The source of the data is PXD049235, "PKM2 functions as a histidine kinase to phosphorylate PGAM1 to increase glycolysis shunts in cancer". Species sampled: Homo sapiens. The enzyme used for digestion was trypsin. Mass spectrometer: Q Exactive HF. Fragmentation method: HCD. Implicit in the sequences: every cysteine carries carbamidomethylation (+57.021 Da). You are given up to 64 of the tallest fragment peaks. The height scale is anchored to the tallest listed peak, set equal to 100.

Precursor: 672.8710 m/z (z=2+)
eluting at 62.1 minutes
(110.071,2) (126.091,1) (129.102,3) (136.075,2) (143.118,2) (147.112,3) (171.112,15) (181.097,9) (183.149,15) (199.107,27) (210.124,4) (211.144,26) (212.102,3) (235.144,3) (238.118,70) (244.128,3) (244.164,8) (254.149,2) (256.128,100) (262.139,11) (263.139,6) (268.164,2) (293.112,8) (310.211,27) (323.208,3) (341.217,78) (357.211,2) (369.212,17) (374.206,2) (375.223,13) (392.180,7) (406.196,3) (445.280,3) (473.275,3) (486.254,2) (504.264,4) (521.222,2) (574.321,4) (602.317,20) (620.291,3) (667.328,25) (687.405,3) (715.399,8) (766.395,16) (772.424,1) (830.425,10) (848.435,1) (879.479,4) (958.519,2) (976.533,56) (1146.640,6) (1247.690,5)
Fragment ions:
- y1 +K, 147.112
- y2 +D, 262.139
- y3 +L, 375.223
- y4 +E, 504.264
- y5 +Y, 667.328
- y6 +V, 766.395
- y7 +I, 879.479
- y8 +P, 976.533
- y10 +GI, 1146.640
- y11 +T, 1247.690
- b2 +PT, 199.107
- b3 +G, 256.128
- b4 +I, 369.212
- y1-H2O, 129.102
- y2-H2O, 244.128
- y3-H2O, 357.211
- y4-H2O, 486.254
- y8-H2O, 958.519
- b2-H2O, 181.097
- b3-H2O, 238.118
- a2, 171.112
- a4, 341.217
- internal IP-CO, 183.149
- internal IP, 211.144
- internal VY-CO, 235.144
- internal VY, 263.139
- internal GIP, 268.164
- internal YE, 293.112
- internal PIV, 310.211
- internal VYE, 392.180
- internal YEL, 406.196
- internal PIVY, 473.275
- internal YELD, 521.222
- internal PIVYE, 602.317
- internal PIVYEL, 715.399
- imm(Y), 136.075
Peptide call: PTGIPIVYELDK
Probability: 99%
Elemental formula: C63H101N13O19 | Theoretical neutral mass: 1343.7337 Da | Bond coverage: 11 of 11 | Precursor neutral mass: 1343.727 Da | Termini: one end was not made by the enzyme